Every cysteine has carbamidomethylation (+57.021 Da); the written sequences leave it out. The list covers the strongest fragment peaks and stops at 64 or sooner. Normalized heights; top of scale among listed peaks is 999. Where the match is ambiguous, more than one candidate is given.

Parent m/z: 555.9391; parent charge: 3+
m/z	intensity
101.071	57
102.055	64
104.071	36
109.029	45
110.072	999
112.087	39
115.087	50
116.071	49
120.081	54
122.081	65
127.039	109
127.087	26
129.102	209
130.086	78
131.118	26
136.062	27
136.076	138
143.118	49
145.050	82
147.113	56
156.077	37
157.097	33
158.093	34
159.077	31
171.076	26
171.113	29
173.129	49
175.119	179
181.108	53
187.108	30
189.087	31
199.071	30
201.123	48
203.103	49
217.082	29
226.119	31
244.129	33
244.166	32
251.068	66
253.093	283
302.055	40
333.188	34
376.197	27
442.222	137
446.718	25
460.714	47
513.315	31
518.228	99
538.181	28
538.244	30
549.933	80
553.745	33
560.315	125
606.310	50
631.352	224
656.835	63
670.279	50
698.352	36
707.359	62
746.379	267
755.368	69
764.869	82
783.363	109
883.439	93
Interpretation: HDTTGTGLHDAGGLGTR (0.99)
Intensity explained: 66%
Bond coverage: 11 of 16
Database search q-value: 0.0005
Source protein: Dehydrin (CFC21_060618, A0A9R1GRY0)
Residues: 119-135
Species: Triticum aestivum
Observed mass: 1664.795 Da
Order not shown by the fragments: G5-G7, G12-L14, G15-T16
Matched peaks: 110.072 imm H; 112.087 imm R-NH3; 143.118 GL-CO internal; 158.093 y1-NH3+; 159.077 TG internal; 171.113 GL internal; 175.119 y1+; 189.087 DT-CO internal; 199.071 DT-H2O internal; 203.103 TT internal; 217.082 DT internal; 253.093 b2+; 333.188 y3+; 442.222 y9++; 460.714 b9++; 518.228 b10++; 549.933 parent-H2O+++; 553.745 b11++; 560.315 y6+; 606.310 y13++; 631.352 y7+; 656.835 y14++; 670.279 b7+; 698.352 y15-H2O++; 707.359 y15++; 746.379 y8+; 755.368 a8+; 764.869 y16++; 783.363 b8+; 883.439 y9+

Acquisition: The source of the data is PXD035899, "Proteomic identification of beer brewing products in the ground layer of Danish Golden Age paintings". The digesting enzyme was trypsin. The instrument was Q Exactive HF, and the fragmentation method was HCD.